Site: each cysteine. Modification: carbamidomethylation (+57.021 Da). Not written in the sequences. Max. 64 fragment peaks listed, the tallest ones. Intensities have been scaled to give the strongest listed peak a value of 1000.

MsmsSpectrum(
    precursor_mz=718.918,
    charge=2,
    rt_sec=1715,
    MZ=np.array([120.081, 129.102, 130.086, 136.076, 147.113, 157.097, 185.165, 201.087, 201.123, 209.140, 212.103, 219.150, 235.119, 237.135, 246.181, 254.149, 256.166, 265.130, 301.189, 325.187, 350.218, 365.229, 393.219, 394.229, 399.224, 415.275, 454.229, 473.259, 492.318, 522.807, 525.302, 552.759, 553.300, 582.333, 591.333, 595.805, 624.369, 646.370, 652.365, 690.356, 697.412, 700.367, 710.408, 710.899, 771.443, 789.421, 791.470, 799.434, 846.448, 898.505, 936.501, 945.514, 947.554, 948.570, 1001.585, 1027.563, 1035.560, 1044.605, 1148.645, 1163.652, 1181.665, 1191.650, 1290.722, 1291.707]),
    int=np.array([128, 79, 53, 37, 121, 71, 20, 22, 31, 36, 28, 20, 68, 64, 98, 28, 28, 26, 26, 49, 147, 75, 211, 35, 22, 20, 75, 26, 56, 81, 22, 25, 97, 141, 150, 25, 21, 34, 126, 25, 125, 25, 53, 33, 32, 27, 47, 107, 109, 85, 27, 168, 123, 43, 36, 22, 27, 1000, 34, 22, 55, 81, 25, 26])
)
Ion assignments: y(1) (147.11) | y(2) (246.18) | y(4) (492.32) | y(7) (791.47) | y(9) (947.55) | y(10) (1044.61) | y(10)^2+ (522.81) | y(11) (1181.67) | y(11)^2+ (591.33) | b(1) (157.10) | b(2) (256.17) | b(6) (646.37) | b(8) (846.45) | b(9) (945.51) | b(9)^2+ (473.26) | b(11) (1191.65) | b(12) (1290.72) | y(1)-NH3 (130.09) | y(11)-H2O (1163.65) | y(11)-H2O^2+ (582.33) | a(1) (129.10) | a(3) (365.23) | p-NH3^2+ (710.41) | internal-AE (201.09) | internal-VH-CO (209.14) | internal-HP (235.12) | internal-VH (237.14) | internal-PGV (254.15) | internal-PGVA (325.19) | internal-VAEV (399.22) | internal-PGVAE (454.23) | internal-PGVAEV (553.30) | imm F (120.08)
Top candidate: [Carbamyl]-LVHPGVAEVVFVK
How sure: confident, 99%
Alternatives: none found
Mods: carbamylation on the N-terminus | Molecular formula: C68H109N17O17 | Calculated monoisotopic mass: 1435.8187 Da | Share of listed intensity explained: 69% | Protein: Polymerase delta-interacting protein 3 (POLDIP3, Q9BY77) | Location: 311-323 | Organism: Homo sapiens

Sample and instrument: Sample: Homo sapiens. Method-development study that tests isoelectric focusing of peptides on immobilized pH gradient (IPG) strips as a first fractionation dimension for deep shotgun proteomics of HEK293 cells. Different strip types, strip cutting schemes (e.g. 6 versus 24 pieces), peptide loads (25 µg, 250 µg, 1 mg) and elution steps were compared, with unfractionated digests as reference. HEK293 protein digest; peptides focused on 7 cm IPG strips (pH 3-10 linear or other gradients), strips cut into pieces, peptides eluted and analysed by LC-MS/MS on a Q Exactive. Experimental condition: run type: fraction series; strain: HEK293; material: cells; fraction: 12. Peptides were produced with trypsin as the protease. Spectra were acquired by HCD fragmentation.